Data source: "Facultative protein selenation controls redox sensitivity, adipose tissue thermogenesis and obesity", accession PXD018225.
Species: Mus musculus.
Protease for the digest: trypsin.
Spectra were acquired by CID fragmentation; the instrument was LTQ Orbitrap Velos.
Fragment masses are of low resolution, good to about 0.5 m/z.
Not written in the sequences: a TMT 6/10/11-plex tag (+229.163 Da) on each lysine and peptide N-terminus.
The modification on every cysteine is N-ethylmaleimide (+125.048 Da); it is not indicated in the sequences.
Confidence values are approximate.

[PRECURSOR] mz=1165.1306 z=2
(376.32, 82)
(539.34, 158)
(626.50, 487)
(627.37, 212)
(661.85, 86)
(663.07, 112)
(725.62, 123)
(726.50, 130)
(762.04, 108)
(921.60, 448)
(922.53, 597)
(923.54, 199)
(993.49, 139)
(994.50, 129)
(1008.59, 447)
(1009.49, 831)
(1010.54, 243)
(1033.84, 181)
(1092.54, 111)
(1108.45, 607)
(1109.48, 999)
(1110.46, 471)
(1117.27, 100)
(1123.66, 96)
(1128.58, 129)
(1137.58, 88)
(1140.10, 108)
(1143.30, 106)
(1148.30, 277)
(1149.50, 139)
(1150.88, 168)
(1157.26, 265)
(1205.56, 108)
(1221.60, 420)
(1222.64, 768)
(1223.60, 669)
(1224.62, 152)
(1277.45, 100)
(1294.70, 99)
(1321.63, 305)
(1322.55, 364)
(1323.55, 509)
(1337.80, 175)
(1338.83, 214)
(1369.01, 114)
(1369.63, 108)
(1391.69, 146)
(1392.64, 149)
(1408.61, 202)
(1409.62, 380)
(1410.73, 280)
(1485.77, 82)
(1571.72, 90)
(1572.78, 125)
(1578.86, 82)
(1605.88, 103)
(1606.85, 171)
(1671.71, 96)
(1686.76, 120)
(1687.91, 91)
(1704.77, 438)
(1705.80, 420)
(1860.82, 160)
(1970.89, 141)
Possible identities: {"IQSSNSFDNVSPVVSYK": "99%"}
Mods: only the fixed ones | Molecular formula: C98[13C]8H167N23[15N]2O33 | Calculated monoisotopic mass: 2328.2367 Da | Mass error: +4.3 ppm | Matched intensity: 35% | Protein's organism: Mus musculus | Measured neutral mass: 2328.247 Da | Residues the ladder does not order: I1-F7, P12-V13
What each peak is:
(376.32, 82) (y1)
(539.34, 158) (y2)
(626.50, 487) (y3)
(627.37, 212) (?)
(661.85, 86) (?)
(663.07, 112) (?)
(725.62, 123) (y4)
(726.50, 130) (?)
(762.04, 108) (?)
(921.60, 448) (y6)
(922.53, 597) (?)
(923.54, 199) (?)
(993.49, 139) (b7)
(994.50, 129) (?)
(1008.59, 447) (y7)
(1009.49, 831) (?)
(1010.54, 243) (?)
(1033.84, 181) (?)
(1092.54, 111) (?)
(1108.45, 607) (b8)
(1109.48, 999) (?)
(1110.46, 471) (?)
(1117.27, 100) (?)
(1123.66, 96) (?)
(1128.58, 129) (?)
(1137.58, 88) (?)
(1140.10, 108) (?)
(1143.30, 106) (?)
(1148.30, 277) (?)
(1149.50, 139) (?)
(1150.88, 168) (?)
(1157.26, 265) (?)
(1205.56, 108) (b9-NH3)
(1221.60, 420) (y9)
(1222.64, 768) (b9)
(1223.60, 669) (b9 13C)
(1224.62, 152) (?)
(1277.45, 100) (?)
(1294.70, 99) (?)
(1321.63, 305) (b10)
(1322.55, 364) (?)
(1323.55, 509) (?)
(1337.80, 175) (?)
(1338.83, 214) (?)
(1369.01, 114) (?)
(1369.63, 108) (?)
(1391.69, 146) (b11-NH3)
(1392.64, 149) (b11-NH3 13C)
(1408.61, 202) (b11)
(1409.62, 380) (?)
(1410.73, 280) (?)
(1485.77, 82) (?)
(1571.72, 90) (?)
(1572.78, 125) (?)
(1578.86, 82) (?)
(1605.88, 103) (?)
(1606.85, 171) (?)
(1671.71, 96) (?)
(1686.76, 120) (b14-NH3)
(1687.91, 91) (b14-NH3 13C)
(1704.77, 438) (?)
(1705.80, 420) (?)
(1860.82, 160) (?)
(1970.89, 141) (?)